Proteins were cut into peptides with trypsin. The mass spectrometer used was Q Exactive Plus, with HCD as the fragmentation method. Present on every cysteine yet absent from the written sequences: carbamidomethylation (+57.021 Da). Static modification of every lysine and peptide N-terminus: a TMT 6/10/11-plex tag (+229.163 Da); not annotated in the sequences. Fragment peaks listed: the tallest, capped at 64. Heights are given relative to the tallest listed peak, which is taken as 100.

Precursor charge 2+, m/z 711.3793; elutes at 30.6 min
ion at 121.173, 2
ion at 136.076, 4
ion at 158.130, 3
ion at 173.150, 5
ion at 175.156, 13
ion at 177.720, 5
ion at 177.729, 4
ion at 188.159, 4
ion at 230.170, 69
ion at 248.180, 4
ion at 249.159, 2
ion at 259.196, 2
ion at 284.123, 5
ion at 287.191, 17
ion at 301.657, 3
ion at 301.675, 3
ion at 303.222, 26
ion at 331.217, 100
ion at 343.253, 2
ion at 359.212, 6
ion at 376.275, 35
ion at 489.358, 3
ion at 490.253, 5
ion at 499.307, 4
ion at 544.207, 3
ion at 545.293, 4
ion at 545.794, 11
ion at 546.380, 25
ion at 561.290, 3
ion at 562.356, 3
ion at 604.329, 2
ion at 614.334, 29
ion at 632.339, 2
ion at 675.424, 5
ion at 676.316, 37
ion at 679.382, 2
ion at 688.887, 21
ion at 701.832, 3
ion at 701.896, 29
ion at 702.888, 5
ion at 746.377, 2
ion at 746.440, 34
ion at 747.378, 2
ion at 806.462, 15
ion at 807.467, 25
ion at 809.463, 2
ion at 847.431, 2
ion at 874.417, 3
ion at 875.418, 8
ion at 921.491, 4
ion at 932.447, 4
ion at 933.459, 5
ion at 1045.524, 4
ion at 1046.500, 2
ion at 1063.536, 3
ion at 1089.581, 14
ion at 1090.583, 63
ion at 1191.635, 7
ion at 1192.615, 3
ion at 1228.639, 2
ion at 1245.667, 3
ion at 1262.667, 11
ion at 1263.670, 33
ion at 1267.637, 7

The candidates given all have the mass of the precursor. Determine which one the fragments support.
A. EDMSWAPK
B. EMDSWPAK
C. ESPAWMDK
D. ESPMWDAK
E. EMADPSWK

E, sequence EMADPSWK. b and y ions matched in the spectrum: 4 for A, 5 for B, 5 for C, 4 for D and 8 for E.

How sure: firm
Fragment annotation: a1 at 331.217 | tag ion at 230.170 | b4 at 676.316 | y1 at 376.275 | y4 at 746.440 | b1 at 359.212 | b2 at 490.253 | int(ADP) at 284.123 | y7-H2O at 1045.524 | b3 at 561.290 | y7 at 1063.536 | y2 at 562.356
Apparently also in the isolation window: TPADMEGLK, charge 2, m/z 710.40; its peaks: y2 at 489.358 | b3 at 499.307 | y3 at 546.380 | b4 at 614.334 | y4 at 675.424 | y5 at 806.462 | b6 at 874.417 | y6 at 921.491 | y8 at 1089.581